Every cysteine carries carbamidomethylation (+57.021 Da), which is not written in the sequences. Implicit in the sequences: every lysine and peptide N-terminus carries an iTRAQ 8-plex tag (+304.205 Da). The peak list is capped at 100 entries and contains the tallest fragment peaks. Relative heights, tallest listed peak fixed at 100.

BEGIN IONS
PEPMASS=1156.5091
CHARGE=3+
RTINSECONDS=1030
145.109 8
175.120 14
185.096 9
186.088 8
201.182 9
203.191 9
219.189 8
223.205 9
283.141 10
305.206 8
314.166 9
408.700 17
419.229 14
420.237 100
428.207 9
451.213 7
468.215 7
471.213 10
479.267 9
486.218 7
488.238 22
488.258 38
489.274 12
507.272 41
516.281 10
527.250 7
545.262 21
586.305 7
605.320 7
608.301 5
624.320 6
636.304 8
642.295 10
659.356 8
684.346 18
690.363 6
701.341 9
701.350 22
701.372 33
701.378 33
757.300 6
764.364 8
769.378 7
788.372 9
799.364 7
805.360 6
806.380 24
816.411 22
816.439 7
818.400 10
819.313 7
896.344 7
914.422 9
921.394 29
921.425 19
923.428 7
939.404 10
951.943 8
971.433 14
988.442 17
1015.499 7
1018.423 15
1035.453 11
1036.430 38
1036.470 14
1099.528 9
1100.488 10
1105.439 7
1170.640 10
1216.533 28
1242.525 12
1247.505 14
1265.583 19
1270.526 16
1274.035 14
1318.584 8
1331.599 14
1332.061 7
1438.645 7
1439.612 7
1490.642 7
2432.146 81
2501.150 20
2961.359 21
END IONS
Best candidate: DSPSDDN[Deamidated]SFPAAGGPANQVAFEGDDGRPSER
Chance of being right: 70%
Other contenders: DSPSDDNSFPAAGGPAN[Deamidated]QVAFEGDDGRPSER [10%]; another sequence or form [20%]
The doubt is over which residue is modified.
Observed mass: 3466.505 Da
What each peak is for the leading candidate:
m/z 175.120: y1
m/z 186.088: int(AN)
m/z 283.141: int(PAN)
m/z 314.166: y5-NH3²⁺
m/z 408.700: y7²⁺
m/z 420.237: b1
m/z 471.213: y4-NH3
m/z 479.267: a2
m/z 486.218: y9-NH3²⁺
m/z 488.238: y4
m/z 507.272: b2
m/z 586.305: b3-H2O
m/z 684.346: y6-NH3
m/z 701.372: y6
m/z 788.372: b5-H2O
m/z 799.364: y7-NH3
m/z 806.380: b5
m/z 816.411: y7
m/z 914.422: y17-NH3²⁺
m/z 921.425: b6
m/z 971.433: y9-NH3
m/z 988.442: y9
m/z 1018.423: b7-H2O
m/z 1036.430: b7
m/z 1099.528: y22²⁺
m/z 1105.439: b8-H2O
m/z 1247.505: y11-NH3
m/z 1265.583: y25-NH3²⁺
m/z 1270.526: b9
m/z 1318.584: y12-NH3
m/z 1331.599: y26²⁺
m/z 1438.645: b11
m/z 1490.642: b27²⁺
m/z 2432.146: y24

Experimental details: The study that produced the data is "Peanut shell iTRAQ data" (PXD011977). In terms of species, the sample is from Arachis hypogaea. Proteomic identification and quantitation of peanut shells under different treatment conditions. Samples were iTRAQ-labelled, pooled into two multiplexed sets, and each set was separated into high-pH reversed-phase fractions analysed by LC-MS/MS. Conditions of this sample: run type: fraction series; material: shell; extract: high-pH reversed-phase peptide fraction; itraq channels: mixed treatment conditions. Proteins were digested with trypsin. The peptides were measured on TripleTOF 5600.